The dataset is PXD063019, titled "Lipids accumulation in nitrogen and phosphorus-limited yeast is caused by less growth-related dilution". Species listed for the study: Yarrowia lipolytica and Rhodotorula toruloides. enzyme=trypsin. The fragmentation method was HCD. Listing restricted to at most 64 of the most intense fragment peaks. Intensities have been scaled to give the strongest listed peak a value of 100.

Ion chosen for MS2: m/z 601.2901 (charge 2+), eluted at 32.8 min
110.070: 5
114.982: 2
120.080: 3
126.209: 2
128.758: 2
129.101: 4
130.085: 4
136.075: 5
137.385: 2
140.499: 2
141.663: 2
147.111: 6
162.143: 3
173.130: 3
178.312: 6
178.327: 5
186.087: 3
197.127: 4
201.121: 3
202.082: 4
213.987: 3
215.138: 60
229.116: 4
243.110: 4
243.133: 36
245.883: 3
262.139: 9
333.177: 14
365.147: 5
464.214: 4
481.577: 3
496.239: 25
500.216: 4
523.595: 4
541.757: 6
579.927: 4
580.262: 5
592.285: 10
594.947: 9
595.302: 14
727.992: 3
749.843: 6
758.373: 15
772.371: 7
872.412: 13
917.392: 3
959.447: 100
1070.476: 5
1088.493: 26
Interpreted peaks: 959.447 = y8, 215.138 = a2, 243.133 = b2, 1088.493 = y9, 496.239 = y4, 758.373 = y6, 595.302 = y5, 333.177 = y3, 872.412 = y7, 592.285 = p-H2O^2, 262.139 = y2, 147.111 = y1, 1070.476 = y9-H2O, 365.147 = internal SNY, 136.075 = imm(Y), 130.085 = y1-NH3, 464.214 = internal SNYV, 129.101 = y1-H2O, 202.082 = internal SN
Sequences that fit:
  LESNYVYADK [99%]
Modified residues: none; Molecular formula: C54H80N12O19; Monoisotopic mass: 1200.5663 Da; Precursor mass error: -0.5 ppm; Explained intensity: 76%; Bond coverage: 9 of 9; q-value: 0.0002; Neutral mass: 1200.566 Da; Order not fixed by the main ion series: none